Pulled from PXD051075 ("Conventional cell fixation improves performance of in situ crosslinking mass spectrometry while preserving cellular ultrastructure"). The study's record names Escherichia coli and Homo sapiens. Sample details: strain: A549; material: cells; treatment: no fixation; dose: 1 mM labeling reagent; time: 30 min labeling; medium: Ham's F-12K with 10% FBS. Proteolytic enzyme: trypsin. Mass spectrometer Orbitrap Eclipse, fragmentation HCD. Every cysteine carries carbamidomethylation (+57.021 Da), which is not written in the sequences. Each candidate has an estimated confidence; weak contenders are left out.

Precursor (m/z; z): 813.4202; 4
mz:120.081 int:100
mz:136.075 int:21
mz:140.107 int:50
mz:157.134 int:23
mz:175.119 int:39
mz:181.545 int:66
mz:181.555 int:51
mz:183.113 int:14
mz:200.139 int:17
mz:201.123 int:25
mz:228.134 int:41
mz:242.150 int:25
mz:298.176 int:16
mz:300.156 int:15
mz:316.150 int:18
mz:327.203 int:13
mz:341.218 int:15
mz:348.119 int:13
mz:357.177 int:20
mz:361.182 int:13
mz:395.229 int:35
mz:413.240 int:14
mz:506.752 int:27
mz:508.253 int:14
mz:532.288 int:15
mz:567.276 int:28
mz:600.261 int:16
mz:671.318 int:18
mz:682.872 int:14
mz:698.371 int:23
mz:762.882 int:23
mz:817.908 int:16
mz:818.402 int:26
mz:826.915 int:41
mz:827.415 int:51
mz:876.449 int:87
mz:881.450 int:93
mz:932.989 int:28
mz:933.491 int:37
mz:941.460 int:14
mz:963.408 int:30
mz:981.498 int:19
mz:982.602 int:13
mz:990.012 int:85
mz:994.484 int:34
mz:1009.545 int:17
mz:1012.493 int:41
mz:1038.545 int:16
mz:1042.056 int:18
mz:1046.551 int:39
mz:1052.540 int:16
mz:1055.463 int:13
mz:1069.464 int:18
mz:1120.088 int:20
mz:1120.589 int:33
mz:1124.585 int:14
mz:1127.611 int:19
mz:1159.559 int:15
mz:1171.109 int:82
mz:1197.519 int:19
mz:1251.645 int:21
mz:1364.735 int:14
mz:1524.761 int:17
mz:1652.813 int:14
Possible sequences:
1. EVK(prop)GDLENAFLNLVQCIQNKPLYFADR, 55%
2. something unlisted, 45%
Precursor neutral mass: 3249.652 Da
Annotation:
120.081: imm(F)
136.075: imm(Y)
175.119: y1
200.139: int. LN-CO
201.123: a2
228.134: int. LN
242.150: int. K(prop)G
327.203: int. NLV
341.218: int. VK(prop)G
357.177: int. K(prop)GD
361.182: y3
395.229: b3-H2O
413.240: b3
506.752: b9^2
508.253: y4
567.276: b5-H2O
671.318: y5
682.872: y11^2
698.371: b6
762.882: y12^2
817.908: y13-H2O^2
818.402: y13-NH3^2
826.915: y13^2
827.415: b7
876.449: y14^2
881.450: y7
932.989: y15^2
933.491: y15^2 isotope
941.460: b8
981.498: y16-NH3^2
990.012: y16^2
994.484: b9-H2O
1009.545: y8
1012.493: b9
1046.551: y17^2
1120.088: y18^2
1120.589: y18^2 isotope
1159.559: b10
1251.645: y10
1364.735: y11
1524.761: y12
1652.813: y13